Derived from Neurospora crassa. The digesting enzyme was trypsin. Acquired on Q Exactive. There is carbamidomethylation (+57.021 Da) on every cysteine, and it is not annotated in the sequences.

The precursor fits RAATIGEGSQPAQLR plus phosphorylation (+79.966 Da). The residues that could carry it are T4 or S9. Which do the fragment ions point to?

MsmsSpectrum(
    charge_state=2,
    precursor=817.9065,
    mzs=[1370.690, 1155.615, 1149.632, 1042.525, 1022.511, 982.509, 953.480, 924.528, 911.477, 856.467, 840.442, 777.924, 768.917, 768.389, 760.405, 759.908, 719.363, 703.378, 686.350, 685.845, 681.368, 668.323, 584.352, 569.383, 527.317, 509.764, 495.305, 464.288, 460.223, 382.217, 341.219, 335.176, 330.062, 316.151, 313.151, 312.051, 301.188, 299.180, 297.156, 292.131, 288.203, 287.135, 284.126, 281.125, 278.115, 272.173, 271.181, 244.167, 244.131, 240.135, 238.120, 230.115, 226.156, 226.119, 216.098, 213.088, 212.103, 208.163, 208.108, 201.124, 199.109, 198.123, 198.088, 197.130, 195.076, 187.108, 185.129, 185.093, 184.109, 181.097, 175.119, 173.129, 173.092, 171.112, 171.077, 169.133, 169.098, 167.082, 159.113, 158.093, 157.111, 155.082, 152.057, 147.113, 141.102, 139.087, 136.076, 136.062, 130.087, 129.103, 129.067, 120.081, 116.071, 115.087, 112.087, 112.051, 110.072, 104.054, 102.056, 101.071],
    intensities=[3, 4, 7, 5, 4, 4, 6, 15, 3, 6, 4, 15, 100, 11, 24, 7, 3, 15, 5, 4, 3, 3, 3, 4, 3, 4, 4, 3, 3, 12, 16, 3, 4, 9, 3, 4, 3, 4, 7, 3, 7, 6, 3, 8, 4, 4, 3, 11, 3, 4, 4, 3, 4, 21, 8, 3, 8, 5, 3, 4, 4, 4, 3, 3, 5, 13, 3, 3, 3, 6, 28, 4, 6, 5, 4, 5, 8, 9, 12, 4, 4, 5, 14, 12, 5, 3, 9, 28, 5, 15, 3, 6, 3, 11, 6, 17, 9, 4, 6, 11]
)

It is T4, and not S9, that fits y8 at 856.467, y10 at 1042.525 and y11 at 1155.615. T4 carries the modification: RAAT(ph)IGEGSQPAQLR.

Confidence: secure
Identified fragments:
101.071 imm Q
102.056 imm E
112.087 imm R-NH3
158.093 y1-NH3
175.119 y1
271.181 y2-NH3
288.203 y2
297.156 int QPA
299.180 b3
313.151 int SQP
382.217 b4-H3PO4
495.305 b5-H3PO4
584.352 y5
681.368 b7-H3PO4
768.917 prec-H3PO4²⁺
856.467 y8
953.480 b10-H3PO4
1042.525 y10
1155.615 y11